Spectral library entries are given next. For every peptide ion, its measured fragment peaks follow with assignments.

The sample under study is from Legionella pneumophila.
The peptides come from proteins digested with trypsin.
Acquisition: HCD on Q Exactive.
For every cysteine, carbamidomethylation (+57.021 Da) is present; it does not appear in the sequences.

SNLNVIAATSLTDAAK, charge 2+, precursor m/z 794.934
120.0811 20
129.1025 7 y1-18
130.0864 6 y1-17
147.1128 7 y1
155.0814 5
175.1190 8
183.1132 6
185.1649 5
186.1241 6
201.1235 18 y2-17
202.0824 86 b2
214.5083 64
228.1346 15 internal NL
235.1077 23
244.0926 6
256.1293 6
263.1028 19
286.1394 7
289.1868 6 y3
302.3615 50
315.1660 20 b3
327.2021 17 internal LNV
332.1241 26
350.1347 16
357.2127 6 internal IAAT
362.1706 6
367.1612 6
367.1979 8
384.1878 6
385.2082 6
404.2148 7 y4
412.1827 18 b4-17
420.1764 8
429.2092 22 b4
445.2103 5
460.2505 9
483.2568 8
505.2620 9 y5
510.2681 6 b5-18
511.2516 30 b5-17
528.2776 33 b5
596.3399 6
662.3110 16
705.3793 17 y7
750.4037 18
777.3395 8
806.4259 31 y8
835.3429 7
867.9343 5
877.4631 36 y9
903.5234 5
934.4099 8
940.4023 6
948.5004 89 y10
997.4214 40
1061.5847 100 y11
1104.5173 16
1108.4568 17
1125.4796 7
1128.5916 6
1160.6520 6 y12
1203.5852 14
1274.6960 21 y13
1409.3197 5
Probability: 99%

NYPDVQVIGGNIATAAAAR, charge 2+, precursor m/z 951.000
108.0566 2
120.6212 3
136.0759 9 immonium Y
146.0600 3
159.0916 4
175.1191 9 y1
201.1234 4
213.0871 26 internal PD
213.1598 4 internal VI
228.1343 10 internal VQ
229.1546 5
233.0922 4
246.1561 5 y2
250.1187 31 a2
278.1133 11 b2
279.1341 2
284.1608 10
302.3603 21
302.3711 5
312.1553 36 internal PDV
317.1931 8 y3
327.2025 2 internal VQV
329.1817 4
339.1662 4
375.1664 4 b3
376.1498 3 internal YPD
388.2305 6 y4
412.2193 5
422.2029 6
426.1978 4
440.2142 34 internal PDVQ
459.2675 5 y5
473.1681 4 b4-17
511.2887 6
512.2098 2
521.2719 2
539.2828 37 internal PDVQV
560.3155 9 y6
561.2668 6 a5
572.2354 6 b5-17
589.2620 7 b5
631.3532 14 y7
652.3676 9 internal PDVQVI
676.3391 7
705.8588 2
717.3204 7 b6
744.4354 4 y8
812.4478 7 y17^2+
812.9454 8 y17^2+ M+1
816.3887 6 b7
858.4794 5 y9
887.3924 2
888.3920 5
915.5010 25 y10
929.4726 4 b8
972.5229 100 y11
1013.4541 4
1014.4523 5
1085.6072 88 y12
1184.6757 30 y13
1295.7104 6 y14-17
1312.7336 28 y14
1411.8042 5 y15
1623.8831 9 y17
Probability: 99%